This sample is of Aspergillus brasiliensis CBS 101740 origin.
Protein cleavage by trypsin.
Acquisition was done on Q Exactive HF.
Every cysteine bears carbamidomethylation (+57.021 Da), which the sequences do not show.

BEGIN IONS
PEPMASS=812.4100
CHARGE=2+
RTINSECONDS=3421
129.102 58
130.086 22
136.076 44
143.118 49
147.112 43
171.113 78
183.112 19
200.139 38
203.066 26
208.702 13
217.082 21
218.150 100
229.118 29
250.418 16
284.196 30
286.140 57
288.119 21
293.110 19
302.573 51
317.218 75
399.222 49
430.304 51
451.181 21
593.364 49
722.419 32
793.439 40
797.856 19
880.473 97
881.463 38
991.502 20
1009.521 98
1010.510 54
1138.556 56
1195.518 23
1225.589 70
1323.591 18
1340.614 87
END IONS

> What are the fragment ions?
147.112: y1 +K
218.150: y2 +A
317.218: y3 +V
430.304: y4 +I
593.364: y5 +Y
722.419: y6 +E
793.439: y7 +A
880.473: y8 +S
1009.521: y9 +E
1138.556: y10 +E
1225.589: y11 +S
1340.614: y12 +D
171.113: b2 +LG
284.196: b3 +L
399.222: b4 +D
129.102: y1-H2O
130.086: y1-NH3
200.139: y2-H2O
991.502: y9-H2O
1323.591: y12-NH3
143.118: a2
203.066: DS internal
217.082: SE internal
229.118: LD internal
286.140: GLD internal
288.119: ESA internal
293.110: EY internal
451.181: SAEY internal
136.076: immonium Y

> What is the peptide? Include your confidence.
LGLDSEESAEYIVAK
Estimated probability: 99%

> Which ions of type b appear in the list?
b2, b3 and b4.

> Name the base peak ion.
The ion y2 accounts for m/z 218.150: the last 2 residues (AK), charge 1+.

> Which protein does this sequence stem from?
PCI domain-containing protein (ASPBRDRAFT_112510, A0A1L9V346), residues 532 to 546.

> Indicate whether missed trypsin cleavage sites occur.
Missed sites: 0.